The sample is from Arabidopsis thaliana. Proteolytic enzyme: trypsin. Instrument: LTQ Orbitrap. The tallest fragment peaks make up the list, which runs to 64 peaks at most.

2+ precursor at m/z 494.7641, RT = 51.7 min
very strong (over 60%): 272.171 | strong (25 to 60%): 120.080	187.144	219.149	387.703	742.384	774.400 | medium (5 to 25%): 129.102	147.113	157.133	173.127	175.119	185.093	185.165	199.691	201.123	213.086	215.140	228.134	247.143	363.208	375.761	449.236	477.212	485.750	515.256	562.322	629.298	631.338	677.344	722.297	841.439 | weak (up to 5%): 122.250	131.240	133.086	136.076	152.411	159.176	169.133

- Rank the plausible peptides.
  FVLNQDPR - very strong

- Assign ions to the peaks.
  y2 (272.171) | y6 (742.384) | a2 (219.149) | imm(F) (120.080) | y5 (629.298) | b2 (247.143) | internal DP (213.086) | internal DP-28 (185.093) | y1 (175.119) | internal LN (228.134) | y4 (515.256)
Likely also present: TLPDLSGTGK, 2+, precursor 494.77. Ions: y1 (147.113) | b2 (215.140) | y5 (449.236) | y6 (562.322) | y7 (677.344) | y8 (774.400)